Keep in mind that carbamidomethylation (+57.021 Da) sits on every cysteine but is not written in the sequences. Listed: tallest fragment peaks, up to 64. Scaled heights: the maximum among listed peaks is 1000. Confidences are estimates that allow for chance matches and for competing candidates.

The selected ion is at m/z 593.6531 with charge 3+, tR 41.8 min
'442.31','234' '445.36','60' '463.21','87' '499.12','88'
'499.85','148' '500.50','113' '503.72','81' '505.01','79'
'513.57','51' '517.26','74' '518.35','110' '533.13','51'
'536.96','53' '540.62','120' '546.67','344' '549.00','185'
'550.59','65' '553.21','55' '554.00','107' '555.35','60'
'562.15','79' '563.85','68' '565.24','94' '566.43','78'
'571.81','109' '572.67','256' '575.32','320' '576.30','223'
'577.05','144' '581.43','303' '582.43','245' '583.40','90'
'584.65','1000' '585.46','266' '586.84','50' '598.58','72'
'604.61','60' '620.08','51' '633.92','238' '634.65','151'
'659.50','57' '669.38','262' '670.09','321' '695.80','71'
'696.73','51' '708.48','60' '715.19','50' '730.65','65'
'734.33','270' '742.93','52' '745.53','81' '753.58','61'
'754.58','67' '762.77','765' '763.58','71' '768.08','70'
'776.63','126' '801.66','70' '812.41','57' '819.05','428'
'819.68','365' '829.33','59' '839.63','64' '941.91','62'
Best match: AALGEAGIDHVGVFPAVR (high)
Elemental formula: C80H127N23O23
Calculated monoisotopic mass: 1777.9475 Da
Neutral mass: 1777.937 Da
Fragment assignments: 745.53 = y7, 549.00 = y10(2+), 633.92 = y12(2+), 734.33 = y14(2+), 762.77 = y15(2+), 819.05 = y16(2+), 442.31 = y4 or b5, 546.67 = b12(2+) or y16(3+), 669.38 = y13(2+) or b14(2+)

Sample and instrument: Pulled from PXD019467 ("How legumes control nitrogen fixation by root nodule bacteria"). The origin of the sample is Rhizobium johnstonii 3841. The sample: strain: 3841; material: bacterial cells (nodule bacteroids mixed with free-living cells); mix: unlabelled pea nodule bacteroids vs 15N-labelled free-living cells (AMS with succinate). Peptides were generated by digestion with trypsin. Spectra were acquired by CID fragmentation; the instrument was LTQ Orbitrap. Low-resolution MS/MS; allow 0.5 m/z on fragment masses.